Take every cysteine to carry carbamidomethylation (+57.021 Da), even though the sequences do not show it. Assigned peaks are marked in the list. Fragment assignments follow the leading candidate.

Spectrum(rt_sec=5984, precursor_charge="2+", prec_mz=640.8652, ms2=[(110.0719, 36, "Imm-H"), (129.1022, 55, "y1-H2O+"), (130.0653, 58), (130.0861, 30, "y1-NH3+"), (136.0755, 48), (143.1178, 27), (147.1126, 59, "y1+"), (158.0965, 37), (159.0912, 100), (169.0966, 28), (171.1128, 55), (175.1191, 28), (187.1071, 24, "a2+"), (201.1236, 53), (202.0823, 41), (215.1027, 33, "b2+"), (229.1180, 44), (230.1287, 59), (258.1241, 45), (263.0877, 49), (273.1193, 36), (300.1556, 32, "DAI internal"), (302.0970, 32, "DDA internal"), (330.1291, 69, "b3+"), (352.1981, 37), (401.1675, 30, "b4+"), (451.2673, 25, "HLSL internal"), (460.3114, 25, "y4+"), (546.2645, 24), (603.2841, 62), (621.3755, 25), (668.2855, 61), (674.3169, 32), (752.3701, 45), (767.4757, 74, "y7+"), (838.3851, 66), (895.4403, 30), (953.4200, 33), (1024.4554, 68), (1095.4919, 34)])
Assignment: VDDAIGHLSLLK (almost certain, 99%)
Mods: none
Molecular formula: C57H97N15O18
Monoisotopic mass: 1279.7136 Da
Matched intensity: 30%
Backbone bonds with an ion: 6 of 11
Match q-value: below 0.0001
Neutral mass: 1279.716 Da
Order taken from the database: V1-D2, G6-L8, S9-L11
Probable second peptide in the scan: WAADGLGSMMSR [z=2] - 175.1191 y1+; 258.1241 b2+; 668.2855 y6+; 838.3851 y8+; 953.4200 y9+; 1024.4554 y10+; 1095.4919 y11+

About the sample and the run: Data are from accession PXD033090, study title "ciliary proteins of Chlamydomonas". Sample source (organism): Chlamydomonas reinhardtii. Experimental condition: strain: 21gr (CC-1690, mt+); genotype: wild type; material: cilia. Proteins were cut into peptides with trypsin. Fragment spectra were generated by HCD and measured on Q Exactive HF.